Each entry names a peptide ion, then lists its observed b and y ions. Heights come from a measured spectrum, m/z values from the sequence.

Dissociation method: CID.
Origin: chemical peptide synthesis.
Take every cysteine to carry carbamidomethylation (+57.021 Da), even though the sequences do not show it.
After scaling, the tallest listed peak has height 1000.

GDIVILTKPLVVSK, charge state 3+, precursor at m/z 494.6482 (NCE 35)
147.113   9 (y1)
173.056   46 (b2)
234.145   4 (y2)
286.140   116 (b3)
321.713   339 (y6^2)
333.213   8 (y3)
385.208   220 (b4)
420.763   564 (b8^2)
432.282   17 (y4)
436.284   74 (y8^2)
469.289   19 (b9^2)
498.292   63 (b5)
545.366   20 (y5)
549.368   425 (y10^2)
575.366   7 (b11^2)
598.902   396 (y11^2)
611.376   107 (b6)
624.900   3 (b12^2)
642.419   1000 (y6)
655.445   603 (y12^2)
668.416   19 (b13^2)
712.424   67 (b7)
770.513   9 (y7)
840.519   77 (b8)
1050.656   1 (b10)

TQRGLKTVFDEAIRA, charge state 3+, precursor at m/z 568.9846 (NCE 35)
180.124   3 (y3^2)
222.122   5 (b4^2)
230.114   25 (b2)
246.156   50 (y2)
280.164   5 (y5^2)
342.711   177 (b6^2)
359.240   105 (y3)
386.215   42 (b3)
393.235   286 (b7^2)
411.211   84 (y7^2)
430.277   237 (y4)
442.769   283 (b8^2)
443.236   133 (b4)
460.745   62 (y8^2)
511.269   209 (y9^2)
516.303   248 (b9^2)
556.320   412 (b5)
559.320   784 (y5)
575.317   17 (y10^2)
638.338   62 (b11^2)
660.370   57 (y12^2)
673.857   89 (b12^2)
674.347   583 (y6)
684.415   715 (b6)
730.399   121 (b13^2)
738.420   74 (y13^2)
785.463   56 (b7)
802.449   31 (y14^2)
808.449   97 (b14^2)
821.415   1000 (y7)
884.531   58 (b8)
920.484   216 (y8)
1021.531   84 (y9)
1031.600   8 (b9)
1146.627   3 (b10)
1149.626   1 (y10)
1346.706   1 (b12)

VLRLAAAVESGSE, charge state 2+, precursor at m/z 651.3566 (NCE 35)
213.160   5 (b2)
235.092   56 (y2)
292.114   47 (y3)
348.232   2 (b7^2)
369.261   48 (b3)
379.146   135 (y4)
397.766   12 (b8^2)
462.287   18 (b9^2)
482.345   38 (b4)
505.803   27 (b10^2)
508.189   457 (y5)
534.314   30 (b11^2)
545.280   9 (y11^2)
553.382   181 (b5)
577.830   169 (b12^2)
601.822   18 (y12^2)
607.257   257 (y6)
624.419   208 (b6)
678.294   114 (y7)
695.456   350 (b7)
749.331   124 (y8)
794.525   1000 (b8)
820.368   28 (y9)
923.567   416 (b9)
933.452   47 (y10)
1010.599   159 (b10)
1067.621   129 (b11)
1089.553   24 (y11)
1154.653   56 (b12)
1202.638   2 (y12)

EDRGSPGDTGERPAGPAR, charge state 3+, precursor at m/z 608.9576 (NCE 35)
172.108   1 (y3^2)
175.119   5 (y1)
201.093   2 (b3^2)
236.137   1 (y5^2)
245.077   1 (b2)
246.156   1 (y2)
273.119   3 (b5^2)
284.664   5 (y6^2)
343.209   5 (y3)
350.156   1 (b7^2)
362.714   64 (y7^2)
400.230   12 (y4)
401.178   12 (b3)
407.670   3 (b8^2)
427.236   6 (y8^2)
455.746   4 (y9^2)
458.194   4 (b9^2)
458.199   4 (b4)
471.267   8 (y5)
486.704   9 (b10^2)
506.270   1000 (y10^2)
545.231   22 (b5)
551.226   16 (b11^2)
563.784   17 (y11^2)
568.320   83 (y6)
592.294   17 (y12^2)
629.276   26 (b12^2)
640.821   65 (y13^2)
642.284   4 (b6)
677.803   6 (b13^2)
684.337   11 (y14^2)
699.306   10 (b7)
712.847   62 (y15^2)
713.321   62 (b14^2)
724.421   9 (y7)
741.832   30 (b15^2)
790.358   7 (b16^2)
814.333   345 (b8)
825.877   65 (b17^2)
848.411   7 (y17^2)
853.464   2 (y8)
910.485   2 (y9)
915.380   6 (b9)
972.402   6 (b10)
1011.533   1 (y10)
1101.444   16 (b11)
1126.560   1 (y11)
1257.545   1 (b12)